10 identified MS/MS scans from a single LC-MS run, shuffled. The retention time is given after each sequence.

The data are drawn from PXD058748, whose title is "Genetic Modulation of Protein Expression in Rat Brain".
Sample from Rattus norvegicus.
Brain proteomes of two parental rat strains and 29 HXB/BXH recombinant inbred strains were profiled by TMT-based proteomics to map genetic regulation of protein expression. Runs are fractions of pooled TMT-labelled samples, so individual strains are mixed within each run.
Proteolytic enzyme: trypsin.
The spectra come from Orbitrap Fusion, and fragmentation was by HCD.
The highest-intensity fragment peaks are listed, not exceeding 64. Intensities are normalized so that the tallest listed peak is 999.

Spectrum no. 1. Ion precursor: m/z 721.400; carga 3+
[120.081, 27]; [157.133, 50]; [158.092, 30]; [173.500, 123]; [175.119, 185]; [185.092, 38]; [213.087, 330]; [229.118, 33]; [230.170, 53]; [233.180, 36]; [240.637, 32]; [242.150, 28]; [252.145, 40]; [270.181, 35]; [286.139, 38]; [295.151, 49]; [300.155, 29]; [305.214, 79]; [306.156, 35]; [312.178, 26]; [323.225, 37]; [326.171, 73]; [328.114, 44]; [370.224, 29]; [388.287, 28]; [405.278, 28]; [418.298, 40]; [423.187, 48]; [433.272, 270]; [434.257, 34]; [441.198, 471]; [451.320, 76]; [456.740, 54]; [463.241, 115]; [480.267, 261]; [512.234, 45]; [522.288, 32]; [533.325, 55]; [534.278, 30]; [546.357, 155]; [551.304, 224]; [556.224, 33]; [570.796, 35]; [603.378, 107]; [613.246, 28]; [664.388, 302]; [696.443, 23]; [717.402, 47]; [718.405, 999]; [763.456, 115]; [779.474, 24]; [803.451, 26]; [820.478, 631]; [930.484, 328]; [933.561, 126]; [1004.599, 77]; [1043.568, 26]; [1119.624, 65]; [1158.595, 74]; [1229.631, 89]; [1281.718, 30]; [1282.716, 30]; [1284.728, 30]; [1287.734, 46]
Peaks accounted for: 175.119: y(1) +R | 312.178: y(2) +H | 480.267: y(4) +PA | 240.637: y(4)(2+) | 551.304: y(5) +A | 664.388: y(6) +L | 763.456: y(7) +V | 820.478: y(8) +G | 933.561: y(9) +I | 1004.599: y(10) +A | 1119.624: y(11) +D | 433.272: b(1) +(tmtpro)-Q | 546.357: b(2) +I | 603.378: b(3) +G | 718.405: b(4) +D | 930.484: b(6) +PD | 1043.568: b(7) +L | 1158.595: b(8) +D | 1229.631: b(9) +A | 158.092: y(1)-NH3 | 295.151: y(2)-NH3 | 463.241: y(4)-NH3 | 534.278: y(5)-NH3 | 803.451: y(8)-NH3 | 405.278: a(1) | 185.092: internal DP-CO | 213.087: internal DP | 229.118: internal DL | 242.150: internal AIG | 270.181: internal IGV | 286.139: internal IGD | 300.155: internal LDA | 306.156: internal PAH | 326.171: internal PDL | 328.114: internal DPD | 441.198: internal DPDL | 512.234: internal PDLDA | 305.214: cleaved tag
Best hit: (tmtpro)-QIGDPDLDAIGVLAPAHR
Probability correct: 99%
Close rivals: nothing close
Elution time: 83.9 minutes

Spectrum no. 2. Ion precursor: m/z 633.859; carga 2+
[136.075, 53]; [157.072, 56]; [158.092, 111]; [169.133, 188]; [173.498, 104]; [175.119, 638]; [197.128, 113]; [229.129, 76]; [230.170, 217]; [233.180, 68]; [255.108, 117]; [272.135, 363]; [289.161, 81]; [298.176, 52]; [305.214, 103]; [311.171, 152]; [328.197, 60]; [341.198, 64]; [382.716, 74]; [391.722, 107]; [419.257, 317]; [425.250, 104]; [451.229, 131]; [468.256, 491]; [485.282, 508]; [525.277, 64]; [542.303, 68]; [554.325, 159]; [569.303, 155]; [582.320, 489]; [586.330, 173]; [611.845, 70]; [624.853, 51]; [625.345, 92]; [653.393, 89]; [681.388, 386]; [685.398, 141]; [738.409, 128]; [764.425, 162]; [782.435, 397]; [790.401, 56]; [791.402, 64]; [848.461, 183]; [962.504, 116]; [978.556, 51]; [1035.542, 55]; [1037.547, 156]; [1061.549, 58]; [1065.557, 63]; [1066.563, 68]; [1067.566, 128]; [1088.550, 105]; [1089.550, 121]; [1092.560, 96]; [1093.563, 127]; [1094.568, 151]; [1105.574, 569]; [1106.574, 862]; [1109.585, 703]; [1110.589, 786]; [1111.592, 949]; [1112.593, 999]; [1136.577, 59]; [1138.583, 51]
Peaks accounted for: 175.119: y(1) +R | 289.161: y(2) +N | 485.282: y(4) +PV | 586.330: y(5) +T | 685.398: y(6) +V | 848.461: y(7) +Y | 419.257: b(1) +(tmtpro)-N | 582.320: b(2) +Y | 681.388: b(3) +V | 782.435: b(4) +T | 978.556: b(6) +PV | 158.092: y(1)-NH3 | 272.135: y(2)-NH3 | 468.256: y(4)-NH3 | 569.303: y(5)-NH3 | 764.425: b(4)-H2O | 554.325: a(2) | 653.393: a(3) | 624.853: prec-H2O(2+) | 625.345: prec-NH3(2+) | 298.176: internal VTP | 311.171: internal PVN | 136.075: imm. Y | 305.214: cleaved tag
Best hit: (tmtpro)-NYVTPVNR
Probability correct: 99%
Close rivals: nothing close
Elution time: 24.8 minutes

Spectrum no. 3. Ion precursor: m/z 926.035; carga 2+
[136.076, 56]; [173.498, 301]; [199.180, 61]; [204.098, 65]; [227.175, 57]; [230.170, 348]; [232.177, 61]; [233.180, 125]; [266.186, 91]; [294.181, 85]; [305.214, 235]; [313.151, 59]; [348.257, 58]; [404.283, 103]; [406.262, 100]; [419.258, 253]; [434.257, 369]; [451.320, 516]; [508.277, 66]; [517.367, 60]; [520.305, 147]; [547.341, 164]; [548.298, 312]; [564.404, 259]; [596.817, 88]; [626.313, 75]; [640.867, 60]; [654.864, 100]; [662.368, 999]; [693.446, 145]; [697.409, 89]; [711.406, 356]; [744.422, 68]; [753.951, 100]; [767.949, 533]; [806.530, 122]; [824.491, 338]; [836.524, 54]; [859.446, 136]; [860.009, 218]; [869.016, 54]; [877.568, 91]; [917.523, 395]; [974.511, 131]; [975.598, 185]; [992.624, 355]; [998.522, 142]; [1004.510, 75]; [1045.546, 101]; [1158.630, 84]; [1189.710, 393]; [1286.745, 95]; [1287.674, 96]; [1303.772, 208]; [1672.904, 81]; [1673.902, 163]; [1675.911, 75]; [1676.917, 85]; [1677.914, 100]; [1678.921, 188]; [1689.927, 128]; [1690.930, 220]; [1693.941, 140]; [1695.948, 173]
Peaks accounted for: 451.320: y(1) +K(tmtpro) | 564.404: y(2) +I | 693.446: y(3) +E | 806.530: y(4) +L | 877.568: y(5) +A | 1189.710: y(8) +PSQ | 434.257: b(1) +(tmtpro)-E | 547.341: b(2) +L | 662.368: b(3) +D | 974.511: b(6) +PSQ | 1045.546: b(7) +A | 1158.630: b(8) +L | 1287.674: b(9) +E | 406.262: a(1) | 917.523: prec-NH3(2+) | 313.151: internal PSQ | 626.313: internal PSQALE | 305.214: cleaved tag
Best hit: (tmtpro)-ELDPSQALEIK(tmtpro)
Probability correct: 99%
Close rivals: nothing close
Elution time: 77.3 minutes

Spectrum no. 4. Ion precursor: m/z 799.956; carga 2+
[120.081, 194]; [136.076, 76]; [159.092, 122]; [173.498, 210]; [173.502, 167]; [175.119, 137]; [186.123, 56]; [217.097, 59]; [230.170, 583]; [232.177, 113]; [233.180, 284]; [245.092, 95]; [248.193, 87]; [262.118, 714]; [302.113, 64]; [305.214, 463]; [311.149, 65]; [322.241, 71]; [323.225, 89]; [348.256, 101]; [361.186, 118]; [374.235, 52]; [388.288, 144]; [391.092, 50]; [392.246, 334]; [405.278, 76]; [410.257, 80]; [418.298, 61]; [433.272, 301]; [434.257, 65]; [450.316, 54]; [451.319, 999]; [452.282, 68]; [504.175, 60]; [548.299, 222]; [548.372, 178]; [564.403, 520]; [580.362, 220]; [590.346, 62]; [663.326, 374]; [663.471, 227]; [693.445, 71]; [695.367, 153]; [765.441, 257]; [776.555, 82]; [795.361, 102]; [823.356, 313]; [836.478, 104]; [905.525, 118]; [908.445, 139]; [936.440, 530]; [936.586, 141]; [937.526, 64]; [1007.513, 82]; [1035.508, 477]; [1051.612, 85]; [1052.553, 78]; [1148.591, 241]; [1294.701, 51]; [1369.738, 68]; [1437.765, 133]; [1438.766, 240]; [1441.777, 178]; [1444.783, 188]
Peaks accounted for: 451.319: y(1) +K(tmtpro) | 564.403: y(2) +L | 663.471: y(3) +V | 776.555: y(4) +L | 936.586: y(5) +C(cam) | 1051.612: y(6) +D | 433.272: b(1) +(tmtpro)-Q | 548.299: b(2) +D | 663.326: b(3) +D | 823.356: b(4) +C(cam) | 936.440: b(5) +L | 1035.508: b(6) +V | 1148.591: b(7) +L | 405.278: a(1) | 795.361: a(4) | 908.445: a(5) | 1007.513: a(6) | 391.092: internal DDC(cam) | 504.175: internal DDC(cam)L | 305.214: cleaved tag
Best hit: (tmtpro)-QDDC(cam)LVLK(tmtpro)
Probability correct: 99%
Close rivals: nothing close
Elution time: 55.0 minutes

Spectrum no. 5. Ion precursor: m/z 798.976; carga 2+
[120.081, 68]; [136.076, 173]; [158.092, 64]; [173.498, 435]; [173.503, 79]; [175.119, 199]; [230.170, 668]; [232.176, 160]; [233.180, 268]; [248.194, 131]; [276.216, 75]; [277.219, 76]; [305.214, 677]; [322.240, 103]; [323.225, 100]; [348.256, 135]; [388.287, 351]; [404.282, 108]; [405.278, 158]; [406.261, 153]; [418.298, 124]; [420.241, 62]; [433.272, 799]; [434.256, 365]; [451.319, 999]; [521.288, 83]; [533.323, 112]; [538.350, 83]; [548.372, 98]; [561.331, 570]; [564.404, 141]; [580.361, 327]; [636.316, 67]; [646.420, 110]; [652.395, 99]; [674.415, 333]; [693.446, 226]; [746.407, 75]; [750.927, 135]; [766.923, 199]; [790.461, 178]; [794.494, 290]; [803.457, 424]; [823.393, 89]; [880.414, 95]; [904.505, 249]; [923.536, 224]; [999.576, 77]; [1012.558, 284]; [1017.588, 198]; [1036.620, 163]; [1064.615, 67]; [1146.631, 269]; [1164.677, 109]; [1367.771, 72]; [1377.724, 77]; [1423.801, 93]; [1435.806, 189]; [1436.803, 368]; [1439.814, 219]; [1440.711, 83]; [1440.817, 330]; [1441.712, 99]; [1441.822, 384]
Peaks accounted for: 451.319: y(1) +K(tmtpro) | 580.361: y(2) +E | 693.446: y(3) +L | 794.494: y(4) +T | 923.536: y(5) +E | 1036.620: y(6) +L | 1164.677: y(7) +Q | 433.272: b(1) +(tmtpro)-Q | 561.331: b(2) +Q | 674.415: b(3) +L | 803.457: b(4) +E | 904.505: b(5) +T | 1017.588: b(6) +L | 1146.631: b(7) +E | 999.576: b(6)-H2O | 405.278: a(1) | 646.420: a(3) | 790.461: prec-NH3(2+) | 305.214: cleaved tag
Best hit: (tmtpro)-QQLETLEK(tmtpro)
Probability correct: 99%
Close rivals: nothing close
Elution time: 48.5 minutes

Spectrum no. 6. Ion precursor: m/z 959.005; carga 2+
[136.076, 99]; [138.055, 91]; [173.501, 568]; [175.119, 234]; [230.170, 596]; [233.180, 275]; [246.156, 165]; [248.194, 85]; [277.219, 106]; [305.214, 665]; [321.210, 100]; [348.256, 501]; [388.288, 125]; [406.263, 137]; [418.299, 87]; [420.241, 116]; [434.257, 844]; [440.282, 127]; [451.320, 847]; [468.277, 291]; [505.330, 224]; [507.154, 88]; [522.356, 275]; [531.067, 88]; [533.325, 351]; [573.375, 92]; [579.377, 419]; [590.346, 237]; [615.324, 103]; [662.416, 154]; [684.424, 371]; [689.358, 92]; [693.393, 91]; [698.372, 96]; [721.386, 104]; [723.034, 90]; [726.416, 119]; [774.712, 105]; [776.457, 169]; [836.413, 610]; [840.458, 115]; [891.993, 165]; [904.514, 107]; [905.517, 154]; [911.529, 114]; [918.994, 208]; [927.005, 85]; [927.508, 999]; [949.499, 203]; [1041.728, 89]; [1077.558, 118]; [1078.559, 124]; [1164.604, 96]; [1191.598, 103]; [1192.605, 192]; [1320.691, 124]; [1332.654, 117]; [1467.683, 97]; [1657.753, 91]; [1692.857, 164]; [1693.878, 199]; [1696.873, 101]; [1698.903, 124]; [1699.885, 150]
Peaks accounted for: 451.320: y(1) +K(tmtpro) | 522.356: y(2) +A | 579.377: y(3) +G | 726.416: y(4) +M(ox) | 840.458: y(5) +N | 434.257: b(1) +(tmtpro)-E | 533.325: b(2) +V | 590.346: b(3) +G | 721.386: b(4) +M | 836.413: b(5) +D | 949.499: b(6) +L | 1077.558: b(7) +Q | 1191.598: b(8) +N | 662.416: y(4)-CH4SO | 776.457: y(5)-CH4SO | 904.514: y(6)-CH4SO | 1320.691: y(10)-CH4SO | 406.263: a(1) | 505.330: a(2) | 693.393: a(4) | 927.005: prec-CH4SO(2+) | 305.214: cleaved tag | 1078.559: b(7)+i
Best hit: (tmtpro)-EVGMDLQNM(ox)GAK(tmtpro)
Probability correct: 99%
Close rivals: nothing close
Elution time: 46.4 minutes

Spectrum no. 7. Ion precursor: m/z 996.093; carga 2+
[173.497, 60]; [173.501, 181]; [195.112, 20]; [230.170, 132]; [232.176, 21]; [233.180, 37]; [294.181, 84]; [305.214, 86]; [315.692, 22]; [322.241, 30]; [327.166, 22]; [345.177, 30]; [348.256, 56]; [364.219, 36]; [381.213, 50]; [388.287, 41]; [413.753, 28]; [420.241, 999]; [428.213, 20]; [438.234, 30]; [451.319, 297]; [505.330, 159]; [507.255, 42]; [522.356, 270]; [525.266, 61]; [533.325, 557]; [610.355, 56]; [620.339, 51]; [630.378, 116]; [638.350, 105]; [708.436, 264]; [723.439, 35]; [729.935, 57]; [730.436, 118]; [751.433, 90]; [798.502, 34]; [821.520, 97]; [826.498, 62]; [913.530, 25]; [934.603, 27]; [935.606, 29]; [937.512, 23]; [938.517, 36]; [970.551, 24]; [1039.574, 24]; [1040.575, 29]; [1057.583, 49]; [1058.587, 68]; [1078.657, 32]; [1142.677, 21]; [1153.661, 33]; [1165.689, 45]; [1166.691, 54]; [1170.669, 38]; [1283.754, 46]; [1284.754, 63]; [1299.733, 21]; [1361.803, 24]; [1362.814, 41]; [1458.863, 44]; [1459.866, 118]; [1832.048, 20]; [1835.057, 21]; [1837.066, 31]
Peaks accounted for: 451.319: y(1) +K(tmtpro) | 522.356: y(2) +A | 708.436: y(3) +W | 821.520: y(4) +I | 934.603: y(5) +I | 1078.657: y(7) +GS | 1165.689: y(8) +S | 1361.803: y(10) +PV | 1458.863: y(11) +P | 729.935: y(11)(2+) | 420.241: b(1) +(tmtpro)-D | 533.325: b(2) +L | 630.378: b(3) +P | 826.498: b(5) +PV | 913.530: b(6) +S | 970.551: b(7) +G | 1057.583: b(8) +S | 1170.669: b(9) +I | 1283.754: b(10) +I | 1039.574: b(8)-H2O | 505.330: a(2) | 798.502: a(5) | 1142.677: a(9) | 195.112: internal PP | 294.181: internal PPV | 345.177: internal SGSI | 381.213: internal PPVS | 428.213: internal PVSGS | 438.234: internal PPVSG | 525.266: internal PPVSGS | 305.214: cleaved tag | 935.606: y(5)+i | 1040.575: b(8)-H2O+i | 1166.691: y(8)+i | 1284.754: b(10)+i
Best hit: (tmtpro)-DLPPVSGSIIWAK(tmtpro)
Probability correct: 99%
Close rivals: nothing close
Elution time: 92.4 minutes

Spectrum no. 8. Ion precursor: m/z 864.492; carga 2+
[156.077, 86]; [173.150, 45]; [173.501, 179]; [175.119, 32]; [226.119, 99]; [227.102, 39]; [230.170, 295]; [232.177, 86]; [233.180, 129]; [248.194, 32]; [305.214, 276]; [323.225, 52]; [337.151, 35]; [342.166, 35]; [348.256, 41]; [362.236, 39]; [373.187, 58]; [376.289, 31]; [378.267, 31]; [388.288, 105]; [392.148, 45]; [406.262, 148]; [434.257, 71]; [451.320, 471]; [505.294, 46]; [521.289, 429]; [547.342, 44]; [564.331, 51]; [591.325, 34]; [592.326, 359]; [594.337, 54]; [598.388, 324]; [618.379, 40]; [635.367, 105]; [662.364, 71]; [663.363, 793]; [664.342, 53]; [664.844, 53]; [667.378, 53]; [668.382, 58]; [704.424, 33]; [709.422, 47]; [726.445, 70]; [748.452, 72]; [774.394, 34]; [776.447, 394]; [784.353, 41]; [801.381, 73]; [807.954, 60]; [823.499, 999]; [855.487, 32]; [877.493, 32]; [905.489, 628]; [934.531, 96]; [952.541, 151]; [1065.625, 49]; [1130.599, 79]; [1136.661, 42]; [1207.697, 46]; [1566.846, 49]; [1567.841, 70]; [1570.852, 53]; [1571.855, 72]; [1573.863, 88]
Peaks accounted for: 451.320: y(1) +K(tmtpro) | 598.388: y(2) +F | 726.445: y(3) +Q | 823.499: y(4) +P | 952.541: y(5) +E | 1065.625: y(6) +I | 1136.661: y(7) +A | 1207.697: y(8) +A | 406.262: b(1) +(tmtpro)-T | 521.289: b(2) +D | 592.326: b(3) +A | 663.363: b(4) +A | 776.447: b(5) +I | 905.489: b(6) +E | 1130.599: b(8) +PQ | 709.422: y(3)-NH3 | 934.531: y(5)-H2O | 378.267: a(1) | 564.331: a(3) | 635.367: a(4) | 748.452: a(5) | 877.493: a(6) | 855.487: prec-H2O(2+) | 226.119: internal PQ | 227.102: internal EP | 373.187: internal PQF | 305.214: cleaved tag
Best hit: (tmtpro)-TDAAIEPQFK(tmtpro)
Probability correct: 99%
Close rivals: nothing close
Elution time: 55.3 minutes

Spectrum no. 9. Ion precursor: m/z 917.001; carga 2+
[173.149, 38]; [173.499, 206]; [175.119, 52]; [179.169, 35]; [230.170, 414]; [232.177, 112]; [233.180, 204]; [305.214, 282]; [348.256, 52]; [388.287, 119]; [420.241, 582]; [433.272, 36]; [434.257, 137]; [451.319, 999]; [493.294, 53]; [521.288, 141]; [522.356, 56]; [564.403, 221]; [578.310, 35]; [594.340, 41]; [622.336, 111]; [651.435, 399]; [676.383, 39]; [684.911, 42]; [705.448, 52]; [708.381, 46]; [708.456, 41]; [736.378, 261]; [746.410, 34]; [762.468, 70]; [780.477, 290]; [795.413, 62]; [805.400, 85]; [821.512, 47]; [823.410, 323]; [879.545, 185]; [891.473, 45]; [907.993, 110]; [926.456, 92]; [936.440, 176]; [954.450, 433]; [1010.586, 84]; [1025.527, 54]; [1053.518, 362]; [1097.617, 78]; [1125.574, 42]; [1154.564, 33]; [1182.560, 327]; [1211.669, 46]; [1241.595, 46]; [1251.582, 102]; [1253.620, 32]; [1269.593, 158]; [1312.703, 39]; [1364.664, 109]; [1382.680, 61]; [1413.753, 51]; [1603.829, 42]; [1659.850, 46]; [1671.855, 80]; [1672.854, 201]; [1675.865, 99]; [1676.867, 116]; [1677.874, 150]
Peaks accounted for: 451.319: y(1) +K(tmtpro) | 564.403: y(2) +I | 651.435: y(3) +S | 780.477: y(4) +E | 879.545: y(5) +V | 1010.586: y(6) +M | 1097.617: y(7) +S | 1211.669: y(8) +N | 1312.703: y(9) +T | 1413.753: y(10) +T | 420.241: b(1) +(tmtpro)-D | 521.288: b(2) +T | 622.336: b(3) +T | 736.378: b(4) +N | 823.410: b(5) +S | 954.450: b(6) +M | 1053.518: b(7) +V | 1182.560: b(8) +E | 1269.593: b(9) +S | 1382.680: b(10) +I | 762.468: y(4)-H2O | 805.400: b(5)-H2O | 936.440: b(6)-H2O | 1251.582: b(9)-H2O | 1364.664: b(10)-H2O | 493.294: a(2) | 594.340: a(3) | 708.381: a(4) | 795.413: a(5) | 926.456: a(6) | 1025.527: a(7) | 1154.564: a(8) | 1241.595: a(9) | 907.993: prec-H2O(2+) | 305.214: cleaved tag
Best hit: (tmtpro)-DTTNSMVESIK(tmtpro)
Probability correct: 99%
Close rivals: nothing close
Elution time: 52.9 minutes

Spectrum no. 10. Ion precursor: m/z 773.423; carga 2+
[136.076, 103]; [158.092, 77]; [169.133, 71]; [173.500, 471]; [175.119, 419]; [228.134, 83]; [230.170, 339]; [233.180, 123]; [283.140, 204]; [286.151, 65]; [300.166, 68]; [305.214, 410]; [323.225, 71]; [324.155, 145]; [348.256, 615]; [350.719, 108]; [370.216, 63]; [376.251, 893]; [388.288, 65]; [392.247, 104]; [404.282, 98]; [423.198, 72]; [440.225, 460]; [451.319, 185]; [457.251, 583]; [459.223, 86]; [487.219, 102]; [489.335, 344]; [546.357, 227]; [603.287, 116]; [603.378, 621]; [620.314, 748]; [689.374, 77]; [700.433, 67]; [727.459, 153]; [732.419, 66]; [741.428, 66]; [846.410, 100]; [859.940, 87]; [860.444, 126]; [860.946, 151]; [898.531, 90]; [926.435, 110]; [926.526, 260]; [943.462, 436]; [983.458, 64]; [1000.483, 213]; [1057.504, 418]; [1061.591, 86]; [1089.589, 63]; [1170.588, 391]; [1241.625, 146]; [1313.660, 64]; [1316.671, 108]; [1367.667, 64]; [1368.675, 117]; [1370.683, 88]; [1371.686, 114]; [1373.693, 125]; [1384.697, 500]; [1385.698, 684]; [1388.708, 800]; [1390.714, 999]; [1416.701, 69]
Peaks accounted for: 175.119: y(1) +R | 457.251: y(4) +PGQ | 620.314: y(5) +Y | 846.410: y(7) +PE | 943.462: y(8) +P | 1000.483: y(9) +G | 1057.504: y(10) +G | 1170.588: y(11) +L | 376.251: b(1) +(tmtpro)-A | 489.335: b(2) +L | 546.357: b(3) +G | 603.378: b(4) +G | 700.433: b(5) +P | 926.526: b(7) +PE | 1089.589: b(8) +Y | 158.092: y(1)-NH3 | 286.151: y(2)-NH3 | 440.225: y(4)-NH3 | 603.287: y(5)-NH3 | 926.435: y(8)-NH3 | 983.458: y(9)-NH3 | 348.256: a(1) | 898.531: a(7) | 1061.591: a(8) | 228.134: internal LGG | 283.140: internal PGQ | 324.155: internal PPE | 487.219: internal PPEY | 136.076: imm. Y | 305.214: cleaved tag
Best hit: (tmtpro)-ALGGPPEYPGQR
Probability correct: 99%
Close rivals: nothing close
Elution time: 37.1 minutes